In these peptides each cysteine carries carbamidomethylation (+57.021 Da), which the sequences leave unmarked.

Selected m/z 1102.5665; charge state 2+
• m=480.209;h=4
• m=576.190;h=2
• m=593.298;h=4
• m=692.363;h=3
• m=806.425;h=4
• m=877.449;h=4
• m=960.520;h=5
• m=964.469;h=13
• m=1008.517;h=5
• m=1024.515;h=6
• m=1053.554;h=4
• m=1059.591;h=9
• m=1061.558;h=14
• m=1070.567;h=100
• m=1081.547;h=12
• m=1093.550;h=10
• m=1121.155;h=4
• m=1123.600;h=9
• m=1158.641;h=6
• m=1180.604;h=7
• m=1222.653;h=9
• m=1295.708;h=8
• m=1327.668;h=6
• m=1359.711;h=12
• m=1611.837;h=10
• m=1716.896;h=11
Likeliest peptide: TSWLDNKHVVFGQVIEGM[Oxidation]K, probability 99%
Modified residues: oxidation on M18
Theoretical neutral mass: 2203.1096 Da
Precursor mass error: +4.0 ppm
Bonds covered: 10 of 18
Matched peaks: 480.209 (y4), 593.298 (y5), 692.363 (y6), 806.425 (b14²⁺), 877.449 (y8), 960.520 (y9-CH4SO), 964.469 (b8-H2O), 1008.517 (y17²⁺), 1024.515 (y9), 1053.554 (a9), 1059.591 (y10-CH4SO), 1070.567 (precursor-CH4SO²⁺), 1081.547 (b9), 1093.550 (precursor-H2O²⁺), 1123.600 (y10), 1180.604 (b10), 1222.653 (y11), 1295.708 (y12-CH4SO), 1327.668 (b11), 1359.711 (y12), 1611.837 (b14), 1716.896 (y15)

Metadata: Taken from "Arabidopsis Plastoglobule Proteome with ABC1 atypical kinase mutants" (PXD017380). Biological source: Arabidopsis thaliana. Experimental condition: strain: Col-0; time: 2.5 weeks growth; medium: soil, 16 hour photoperiod. Proteins were cut into peptides with trypsin. The data come from Q Exactive.